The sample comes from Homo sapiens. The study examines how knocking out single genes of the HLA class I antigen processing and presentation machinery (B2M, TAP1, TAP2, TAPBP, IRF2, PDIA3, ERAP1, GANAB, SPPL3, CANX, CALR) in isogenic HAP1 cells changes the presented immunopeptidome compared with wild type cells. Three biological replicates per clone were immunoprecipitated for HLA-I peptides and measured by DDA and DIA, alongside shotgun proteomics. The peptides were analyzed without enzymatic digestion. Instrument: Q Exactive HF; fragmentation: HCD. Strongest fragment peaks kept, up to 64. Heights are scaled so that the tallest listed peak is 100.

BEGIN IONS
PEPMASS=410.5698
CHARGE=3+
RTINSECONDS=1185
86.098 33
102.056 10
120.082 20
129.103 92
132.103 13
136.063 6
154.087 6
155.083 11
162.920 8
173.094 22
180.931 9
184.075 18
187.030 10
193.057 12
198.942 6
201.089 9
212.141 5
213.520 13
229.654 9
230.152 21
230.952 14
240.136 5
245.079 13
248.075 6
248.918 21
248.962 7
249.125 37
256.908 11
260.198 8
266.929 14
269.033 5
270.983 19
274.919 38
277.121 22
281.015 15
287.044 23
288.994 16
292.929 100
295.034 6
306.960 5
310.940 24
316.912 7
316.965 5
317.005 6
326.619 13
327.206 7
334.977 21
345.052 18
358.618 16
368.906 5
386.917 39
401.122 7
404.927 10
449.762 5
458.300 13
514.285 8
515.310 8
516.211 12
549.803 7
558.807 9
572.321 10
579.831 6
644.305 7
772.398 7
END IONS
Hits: {"AEERSAKPTKL": "90%"}
Elemental formula: C52H92N16O18
Calculated monoisotopic mass: 1228.6776 Da
Mass error: +8.1 ppm
Bonds covered: 6 of 10
Source protein: E3 ubiquitin-protein ligase TRIP12 (TRIP12, Q14669)
Protein's organism: Homo sapiens
Precursor neutral mass: 1228.688 Da
Residues whose order the peaks leave open: E3-A6, P8-T9
Labelled peaks: 86.098: imm(L/I), 102.056: imm(E), 132.103: y1+, 173.094: a2+, 201.089: b2+, 229.654: y4++, 260.198: y2+, 458.300: y4+, 515.310: y9++, 549.803: b10++, 579.831: y10++, 644.305: b6+, 772.398: b7+